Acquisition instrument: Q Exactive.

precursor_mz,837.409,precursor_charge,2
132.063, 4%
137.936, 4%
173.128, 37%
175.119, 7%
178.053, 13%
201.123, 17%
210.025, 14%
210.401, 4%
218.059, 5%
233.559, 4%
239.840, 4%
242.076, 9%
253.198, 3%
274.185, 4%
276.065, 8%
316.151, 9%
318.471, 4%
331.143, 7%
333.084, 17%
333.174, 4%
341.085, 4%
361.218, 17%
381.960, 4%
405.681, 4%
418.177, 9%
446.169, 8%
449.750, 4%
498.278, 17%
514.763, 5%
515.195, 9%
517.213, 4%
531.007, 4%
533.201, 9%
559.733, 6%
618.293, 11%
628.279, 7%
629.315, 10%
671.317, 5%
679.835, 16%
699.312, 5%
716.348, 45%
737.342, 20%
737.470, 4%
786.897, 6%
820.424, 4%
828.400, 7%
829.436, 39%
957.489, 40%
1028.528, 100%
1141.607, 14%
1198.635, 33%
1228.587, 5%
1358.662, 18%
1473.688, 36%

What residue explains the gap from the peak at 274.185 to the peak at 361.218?
The residue matching the gap of 87.033 is serine (S), residue mass 87.032.

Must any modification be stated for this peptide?
Yes, it is modified: carbamidomethylation on C4.

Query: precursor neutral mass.
1672.803 Da, from (m/z − 1.00728) × 2.

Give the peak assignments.
1028.528 (y9) | 716.348 (y6) | 957.489 (y8) | 829.436 (y7) | 173.128 (a2) | 1473.688 (y13) | 1198.635 (y11) | 737.342 (y13++) | 1358.662 (y12) | 201.123 (b2) | 333.084 (internal DC[+57.0215]G) | 361.218 (y3) | 498.278 (y4) | 679.835 (y12++) | 1141.607 (y10) | 629.315 (y5) | 533.201 (b5) | 515.195 (b5-H2O) | 316.151 (b3) | 446.169 (internal DC[+57.0215]GI) | 276.065 (internal DC[+57.0215]) | 628.279 (b6-H2O) | 175.119 (y1) | 331.143 (internal C[+57.0215]GI) | 828.400 (precursor-H2O++) | 514.763 (y9++) | 699.312 (b7-H2O) | 218.059 (internal C[+57.0215]G) | 671.317 (y12-NH3++) | 274.185 (y2)

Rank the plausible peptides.
TVDC[+57.0215]GIAQLSMHSVR (very high)

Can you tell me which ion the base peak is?
The peak at m/z 1028.528 is y9: the last 9 residues (AQLSMHSVR), charge 1+.

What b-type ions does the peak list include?
b2, b3 and b5.

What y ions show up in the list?
y1, y2, y3, y4, y5, y6, y7, y8, y9, y10, y11, y12 and y13.

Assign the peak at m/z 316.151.
What appears at m/z 316.151 is b3, namely the first 3 residues (TVD), charge 1+.